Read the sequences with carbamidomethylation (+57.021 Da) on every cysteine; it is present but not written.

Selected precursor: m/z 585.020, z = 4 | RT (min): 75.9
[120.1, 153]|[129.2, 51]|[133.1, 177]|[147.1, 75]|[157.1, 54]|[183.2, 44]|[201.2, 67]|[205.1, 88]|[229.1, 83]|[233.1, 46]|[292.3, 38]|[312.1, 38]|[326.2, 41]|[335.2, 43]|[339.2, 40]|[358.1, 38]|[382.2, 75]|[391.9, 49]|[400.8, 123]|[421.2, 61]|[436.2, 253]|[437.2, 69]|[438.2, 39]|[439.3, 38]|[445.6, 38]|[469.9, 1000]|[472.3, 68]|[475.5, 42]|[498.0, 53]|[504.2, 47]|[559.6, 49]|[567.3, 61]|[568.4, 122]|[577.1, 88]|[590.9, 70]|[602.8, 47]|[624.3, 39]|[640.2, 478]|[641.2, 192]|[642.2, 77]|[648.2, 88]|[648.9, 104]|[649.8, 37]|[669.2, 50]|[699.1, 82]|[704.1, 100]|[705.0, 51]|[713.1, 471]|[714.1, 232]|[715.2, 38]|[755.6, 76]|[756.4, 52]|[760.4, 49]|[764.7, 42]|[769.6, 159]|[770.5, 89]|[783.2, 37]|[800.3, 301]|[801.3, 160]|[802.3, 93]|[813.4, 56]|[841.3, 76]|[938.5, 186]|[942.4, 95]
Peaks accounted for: y3+ +TCR 436.2 | y5+ +GF 640.2 | y6+ +C 800.3 | y6++ 400.8 | b3+ +MIH 382.2 | b6+ +TGE 669.2 | b10++ 568.4 | b11++ +C 648.2 | b12++ +E 713.1 | b13++ +I 769.6 | y1-H2O+ 157.1 | y6-NH3+ 783.2 | b12-H2O++ 704.1 | b16-H2O++ 942.4 | immonium F 120.1 | y3+ iso1 437.2 | y5+ iso1 641.2 | y6+ iso1 801.3
Peptide: MIHTGEKPLQCEICGFTCR (prob. 99%)
Modified residues: only the fixed ones; Explained intensity: 43%; Measured neutral mass: 2336.051 Da; Residues whose order the peaks leave open: M1-H3, T4-E6, K7-Q10, G15-F16, T17-R19

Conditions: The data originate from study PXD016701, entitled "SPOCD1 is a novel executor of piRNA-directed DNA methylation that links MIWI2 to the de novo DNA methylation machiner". The specimen is from Mus musculus. Experimental condition: material: foetal testis; time: embryonic day 16.5; genotype: Spocd1 HA-tagged (Spocd1HA/+); treatment: benzonase; extract: anti-HA immunoprecipitation. Peptides were generated by digestion with trypsin. Acquired on Orbitrap Fusion Lumos with HCD. Fragment m/z values are accurate only to about 0.5.